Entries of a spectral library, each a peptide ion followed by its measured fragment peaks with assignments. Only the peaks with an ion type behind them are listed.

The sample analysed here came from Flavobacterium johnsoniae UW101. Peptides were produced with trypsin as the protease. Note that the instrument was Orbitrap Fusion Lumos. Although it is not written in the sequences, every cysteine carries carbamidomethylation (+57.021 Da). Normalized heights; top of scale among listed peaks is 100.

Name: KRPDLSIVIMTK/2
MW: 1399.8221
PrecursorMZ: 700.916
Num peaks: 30
129.101 69 y1-18
130.085 26 y1-17
147.112 51 y1
185.164 25 internal IV-28
213.159 39 internal IV
230.149 14 y2-18
248.159 86 y2
268.176 15 b2-17
285.202 15 b2
379.199 52 y3
405.744 14 b7(2+)
446.769 12 b8-17(2+)
455.278 45 b8(2+)
492.286 23 y4
497.281 11 b4
511.823 22 b9(2+)
628.359 15 y11-17(2+)
691.911 16 parent-18(2+)
692.415 24 parent-18(2+) isotope
697.393 14 b6
810.479 42 b7
881.553 17 a8
909.547 100 b8
994.639 30 a9
1022.632 87 b9
1116.626 25 y10
1125.676 13 a10
1153.669 94 b10
1236.710 17 b11-18
1272.740 18 y11
How sure: almost certain, 99%